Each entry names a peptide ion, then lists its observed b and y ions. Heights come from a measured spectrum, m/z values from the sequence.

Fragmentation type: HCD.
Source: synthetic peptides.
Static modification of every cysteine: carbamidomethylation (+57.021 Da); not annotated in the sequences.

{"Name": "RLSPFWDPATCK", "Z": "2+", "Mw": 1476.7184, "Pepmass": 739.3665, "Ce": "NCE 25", "peak_list": {"147.113": [34, "y(1)+"],"270.192": [8, "b(2)+"],"307.143": [131, "y(2)+"],"357.224": [27, "b(3)+"],"408.191": [85, "y(3)+"],"451.730": [5, "b(7)++"],"479.228": [11, "y(4)+"],"500.256": [13, "b(8)++"],"535.775": [9, "b(9)++"],"561.258": [3, "y(9)++"],"576.281": [999, "y(5)+"],"586.298": [11, "b(10)++"],"601.346": [26, "b(5)+"],"666.314": [5, "b(11)++"],"691.308": [41, "y(6)+"],"787.425": [63, "b(6)+"],"877.387": [10, "y(7)+"],"902.452": [960, "b(7)+"],"999.505": [5, "b(8)+"],"1024.456": [3, "y(8)+"],"1070.542": [62, "b(9)+"],"1121.508": [13, "y(9)+"],"1171.589": [65, "b(10)+"],"1208.541": [5, "y(10)+"],"1321.625": [5, "y(11)+"],"1331.620": [31, "b(11)+"]}}

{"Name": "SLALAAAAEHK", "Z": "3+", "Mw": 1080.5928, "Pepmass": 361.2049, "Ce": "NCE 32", "peak_list": {"147.113": [562, "y(1)+"],"201.123": [600, "b(2)+"],"207.111": [65, "y(3)++"],"242.629": [34, "y(4)++"],"272.160": [248, "b(3)+"],"278.148": [73, "y(5)++"],"284.172": [989, "y(2)+"],"313.666": [94, "y(6)++"],"349.185": [74, "y(7)++"],"385.245": [36, "b(4)+"],"405.727": [26, "y(8)++"],"413.214": [188, "y(3)+"],"456.282": [35, "b(5)+"],"484.251": [399, "y(4)+"],"555.289": [705, "y(5)+"],"626.326": [689, "y(6)+"],"697.363": [999, "y(7)+"],"810.447": [47, "y(8)+"]}}

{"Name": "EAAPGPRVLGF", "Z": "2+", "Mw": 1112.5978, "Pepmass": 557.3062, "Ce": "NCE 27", "peak_list": {"166.086": [73, "y(1)+"],"201.087": [146, "b(2)+"],"223.108": [107, "y(2)+"],"272.124": [62, "b(3)+"],"336.192": [14, "y(3)+"],"340.180": [1, "b(7)++"],"344.711": [7, "y(6)++"],"373.221": [5, "y(7)++"],"389.714": [2, "b(8)++"],"421.748": [999, "y(8)++"],"426.198": [3, "b(5)+"],"435.260": [1, "y(4)+"],"446.256": [3, "b(9)++"],"457.266": [135, "y(9)++"],"474.767": [2, "b(10)++"],"591.361": [4, "y(5)+"],"679.352": [3, "b(7)+"],"688.414": [65, "y(6)+"],"745.436": [105, "y(7)+"],"778.421": [15, "b(8)+"],"842.488": [548, "y(8)+"],"891.505": [37, "b(9)+"],"913.525": [55, "y(9)+"],"948.526": [20, "b(10)+"],"984.562": [4, "y(10)+"]}}

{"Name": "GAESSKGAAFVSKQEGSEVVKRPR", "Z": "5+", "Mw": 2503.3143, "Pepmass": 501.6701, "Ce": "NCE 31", "peak_list": {"129.066": [553, "b(2)+"],"175.119": [56, "y(1)+"],"186.127": [5, "y(4)+++"],"219.150": [111, "y(5)+++"],"258.108": [68, "b(3)+"],"272.172": [63, "y(2)+"],"278.688": [13, "y(4)++"],"324.198": [11, "y(8)+++"],"328.222": [19, "y(5)++"],"343.205": [24, "y(9)+++"],"344.667": [12, "b(8)++"],"345.140": [14, "b(4)+"],"377.756": [175, "y(6)++"],"380.185": [12, "b(9)++"],"428.273": [16, "y(3)+"],"428.905": [37, "y(11)+++"],"442.277": [40, "y(7)++"],"471.604": [199, "y(12)+++"],"485.793": [59, "y(8)++"],"500.614": [765, "y(13)+++"],"514.304": [436, "y(9)++"],"533.637": [605, "y(14)+++"],"556.368": [23, "y(4)+"],"560.267": [40, "b(6)+"],"578.825": [636, "y(10)++"],"582.660": [443, "y(15)+++"],"606.339": [199, "y(16)+++"],"610.817": [28, "b(13)++"],"617.289": [34, "b(7)+"],"630.018": [56, "y(17)+++"],"642.855": [999, "y(11)++"],"649.025": [496, "y(18)+++"],"688.326": [78, "b(8)+"],"691.724": [85, "y(19)+++"],"706.902": [162, "y(12)++"],"720.734": [50, "y(20)+++"],"749.745": [13, "y(21)+++"],"750.418": [500, "y(13)++"],"759.363": [93, "b(9)+"],"799.952": [86, "y(14)++"],"873.487": [22, "y(15)++"],"906.432": [25, "b(10)+"],"973.034": [13, "y(18)++"]}}

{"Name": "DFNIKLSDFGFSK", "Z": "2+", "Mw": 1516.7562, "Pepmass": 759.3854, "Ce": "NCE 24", "peak_list": {"147.113": [132, "y(1)+"],"234.145": [370, "y(2)+"],"263.103": [192, "b(2)+"],"377.146": [992, "b(3)+"],"381.213": [65, "y(3)+"],"438.235": [125, "y(4)+"],"490.230": [386, "b(4)+"],"514.774": [73, "y(9)++"],"569.282": [19, "b(10)++"],"571.316": [103, "y(10)++"],"585.303": [947, "y(5)+"],"618.325": [46, "b(5)+"],"628.338": [507, "y(11)++"],"686.333": [29, "b(12)++"],"700.330": [110, "y(6)+"],"701.872": [892, "y(12)++"],"731.409": [309, "b(6)+"],"787.362": [587, "y(7)+"],"818.441": [93, "b(7)+"],"900.446": [906, "y(8)+"],"933.468": [593, "b(8)+"],"1028.541": [999, "y(9)+"],"1080.536": [45, "b(9)+"],"1137.557": [81, "b(10)+"],"1141.625": [195, "y(10)+"],"1255.668": [75, "y(11)+"],"1284.626": [95, "b(11)+"],"1371.658": [80, "b(12)+"]}}

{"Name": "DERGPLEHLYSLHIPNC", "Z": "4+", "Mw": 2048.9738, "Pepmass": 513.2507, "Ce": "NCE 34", "peak_list": {"179.048": [999, "y(1)+"],"201.093": [15, "b(3)++"],"245.077": [38, "b(2)+"],"278.130": [13, "b(5)++"],"293.091": [22, "y(2)+"],"390.144": [22, "y(3)+"],"458.199": [39, "b(4)+"],"467.723": [413, "b(8)++"],"516.592": [642, "b(13)+++"],"524.265": [234, "b(9)++"],"554.286": [148, "b(14)+++"],"586.637": [70, "b(15)+++"],"605.796": [145, "b(10)++"],"624.651": [130, "b(16)+++"],"649.312": [315, "b(11)++"],"668.336": [46, "b(6)+"],"705.854": [242, "b(12)++"],"774.384": [638, "b(13)++"],"797.379": [136, "b(7)+"],"830.926": [132, "b(14)++"],"934.438": [35, "b(8)+"],"1410.701": [36, "b(12)+"]}}